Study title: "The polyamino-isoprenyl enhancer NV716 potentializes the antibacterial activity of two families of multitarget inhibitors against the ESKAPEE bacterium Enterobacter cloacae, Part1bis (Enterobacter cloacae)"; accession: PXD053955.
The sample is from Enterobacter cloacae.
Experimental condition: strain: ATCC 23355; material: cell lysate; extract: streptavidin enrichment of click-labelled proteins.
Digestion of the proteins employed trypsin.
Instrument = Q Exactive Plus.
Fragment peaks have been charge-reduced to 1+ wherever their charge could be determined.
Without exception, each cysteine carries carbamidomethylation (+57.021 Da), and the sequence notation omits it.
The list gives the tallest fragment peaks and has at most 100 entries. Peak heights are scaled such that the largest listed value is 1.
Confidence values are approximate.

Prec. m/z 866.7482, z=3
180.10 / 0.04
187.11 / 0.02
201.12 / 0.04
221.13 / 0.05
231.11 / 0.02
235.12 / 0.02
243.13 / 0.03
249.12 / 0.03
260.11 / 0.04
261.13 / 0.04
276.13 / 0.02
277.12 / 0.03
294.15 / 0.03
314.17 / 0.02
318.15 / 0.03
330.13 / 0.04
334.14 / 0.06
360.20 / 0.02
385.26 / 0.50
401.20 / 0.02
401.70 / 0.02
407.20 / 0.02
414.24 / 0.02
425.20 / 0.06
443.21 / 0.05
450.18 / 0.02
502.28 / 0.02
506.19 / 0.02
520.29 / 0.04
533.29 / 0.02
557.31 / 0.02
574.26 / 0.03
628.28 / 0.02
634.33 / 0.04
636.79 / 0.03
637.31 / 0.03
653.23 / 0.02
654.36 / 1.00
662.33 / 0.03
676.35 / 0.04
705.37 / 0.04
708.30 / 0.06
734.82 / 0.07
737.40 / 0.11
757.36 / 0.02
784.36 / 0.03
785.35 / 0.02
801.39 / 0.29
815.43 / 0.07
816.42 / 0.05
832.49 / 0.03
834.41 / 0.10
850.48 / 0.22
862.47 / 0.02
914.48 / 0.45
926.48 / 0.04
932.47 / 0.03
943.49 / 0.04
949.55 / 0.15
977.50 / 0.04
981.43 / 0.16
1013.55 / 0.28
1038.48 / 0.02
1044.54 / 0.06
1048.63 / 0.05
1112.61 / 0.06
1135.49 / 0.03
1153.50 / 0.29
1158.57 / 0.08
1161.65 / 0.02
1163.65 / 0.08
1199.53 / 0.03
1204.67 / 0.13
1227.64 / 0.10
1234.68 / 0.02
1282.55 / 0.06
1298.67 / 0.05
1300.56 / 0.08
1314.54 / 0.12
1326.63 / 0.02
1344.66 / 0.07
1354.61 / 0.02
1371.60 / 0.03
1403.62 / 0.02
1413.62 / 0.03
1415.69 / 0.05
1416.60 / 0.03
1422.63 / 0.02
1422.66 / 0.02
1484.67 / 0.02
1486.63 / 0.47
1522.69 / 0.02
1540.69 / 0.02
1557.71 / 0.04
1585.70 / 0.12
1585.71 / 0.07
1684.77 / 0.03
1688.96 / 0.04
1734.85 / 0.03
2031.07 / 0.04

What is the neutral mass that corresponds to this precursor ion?
2597.223 Da, from (m/z − 1.00728) × 3.

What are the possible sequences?
* ATPHINAEM[+15.9949]GDFADVVLM[+15.9949]PGDPLR, 0.99

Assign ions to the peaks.
385.26	y3 +PLR
557.31	y5 +GD
654.36	y6 +P
801.39	y7 +M[+15.9949]
401.20	y7++
914.48	y8 +L
1013.55	y9 +V
1112.61	y10 +V
1227.64	y11 +D
1298.67	y12 +A
407.20	b4
520.29	b5 +I
634.33	b6 +N
705.37	b7 +A
834.41	b8 +E
1153.50	b11 +M[+15.9949]GD
1300.56	b12 +F
1371.60	b13 +A
1486.63	b14 +D
1585.70	b15 +V
1684.77	b16 +V
737.40	y7-CH4SO
784.36	y7-NH3
850.48	y8-CH4SO
949.55	y9-CH4SO
1163.65	y11-CH4SO
1234.68	y12-CH4SO
502.28	b5-H2O
1135.49	b11-H2O
1282.55	b12-H2O
1422.63	b14-CH4SO
734.82	b14-H2O++
1557.71	a15
235.12	int(PH)
261.13	int(LM[+15.9949])
314.17	int(DVV)
334.14	int(DFA)
360.20	int(VLM[+15.9949])
533.29	int(PHINA)
662.33	int(PHINAE)
401.70	y7++ isotope

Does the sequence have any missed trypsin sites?
It has none.

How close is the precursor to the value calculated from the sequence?
Calculated m/z: 866.7491; error: -1.0 ppm.